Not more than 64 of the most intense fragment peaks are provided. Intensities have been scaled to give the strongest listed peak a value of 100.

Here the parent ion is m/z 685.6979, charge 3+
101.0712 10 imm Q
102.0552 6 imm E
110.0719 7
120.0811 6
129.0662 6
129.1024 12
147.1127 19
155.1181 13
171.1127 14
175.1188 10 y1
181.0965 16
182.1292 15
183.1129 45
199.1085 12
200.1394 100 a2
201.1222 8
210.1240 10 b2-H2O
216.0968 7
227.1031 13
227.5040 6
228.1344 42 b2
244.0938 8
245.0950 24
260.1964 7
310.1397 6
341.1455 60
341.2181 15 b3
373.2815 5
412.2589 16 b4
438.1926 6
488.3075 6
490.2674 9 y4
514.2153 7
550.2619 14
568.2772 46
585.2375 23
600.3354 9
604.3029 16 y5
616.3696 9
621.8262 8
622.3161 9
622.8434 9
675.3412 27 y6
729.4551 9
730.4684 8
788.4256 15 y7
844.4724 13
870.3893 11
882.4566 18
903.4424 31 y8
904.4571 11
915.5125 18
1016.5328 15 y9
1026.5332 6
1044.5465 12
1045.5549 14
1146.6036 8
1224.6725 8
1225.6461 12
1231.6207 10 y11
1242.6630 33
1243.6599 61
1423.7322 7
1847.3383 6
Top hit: NILAINGQSQLDIANSVER (confidence 99%)
Mods: none; Formula: C86H147N27O31; Mass error: -1.8 ppm; Bond coverage: 11 of 18; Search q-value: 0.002; Source protein: Altered inheritance of mitochondria protein 24, mitochondrial (AIM24, P47127); Species: Saccharomyces cerevisiae; Observed mass: 2054.072 Da
Likely also present: QVPENPM(ox)PTEADIQDILK (3+, m/z 685.34): y1 147.1127, y2 260.1964, y3 373.2815, y4 488.3075, y5 616.3696, y6 729.4551, y7 844.4724, y8 915.5125, y11 1242.6630

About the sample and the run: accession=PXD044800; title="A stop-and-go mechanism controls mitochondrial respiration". The sample comes from Saccharomyces cerevisiae. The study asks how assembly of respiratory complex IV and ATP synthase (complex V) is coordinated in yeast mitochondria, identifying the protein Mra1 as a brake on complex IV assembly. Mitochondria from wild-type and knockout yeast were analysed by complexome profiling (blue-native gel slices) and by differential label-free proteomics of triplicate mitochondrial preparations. Sample details: material: mitochondria. enzyme=trypsin. Instrument = Orbitrap Exploris 480.